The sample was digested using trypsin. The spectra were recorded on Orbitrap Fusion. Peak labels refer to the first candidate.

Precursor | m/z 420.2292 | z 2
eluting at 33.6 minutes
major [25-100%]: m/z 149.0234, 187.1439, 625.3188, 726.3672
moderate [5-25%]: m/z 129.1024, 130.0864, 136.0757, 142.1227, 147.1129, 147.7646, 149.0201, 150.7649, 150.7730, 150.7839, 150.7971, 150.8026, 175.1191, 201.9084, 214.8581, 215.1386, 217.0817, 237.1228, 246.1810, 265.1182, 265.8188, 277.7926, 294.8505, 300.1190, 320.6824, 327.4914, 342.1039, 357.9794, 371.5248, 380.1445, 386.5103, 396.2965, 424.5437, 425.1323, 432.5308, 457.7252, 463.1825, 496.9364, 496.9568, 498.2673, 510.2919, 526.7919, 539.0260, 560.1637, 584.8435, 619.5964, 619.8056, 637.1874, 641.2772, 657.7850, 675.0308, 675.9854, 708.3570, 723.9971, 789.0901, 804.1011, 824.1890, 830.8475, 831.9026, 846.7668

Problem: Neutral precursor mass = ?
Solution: That works out to 838.444 Da: (m/z − 1.00728) × 2.

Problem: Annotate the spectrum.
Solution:
147.1129: y1 +K
246.1810: y2 +V
510.2919: y4 +TY
625.3188: y5 +D
726.3672: y6 +T
215.1386: b2 +LT
129.1024: y1-H2O
130.0864: y1-NH3
708.3570: y6-H2O
187.1439: a2
380.1445: int DTY
136.0757: imm. Y

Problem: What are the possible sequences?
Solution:
#1 LTDTYVK	99%

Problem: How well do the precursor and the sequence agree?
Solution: m/z (calc) = 420.2291; error = +0.3 ppm.

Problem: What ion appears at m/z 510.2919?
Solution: m/z 510.2919, ion y4, the last 4 residues (TYVK), charge 1+.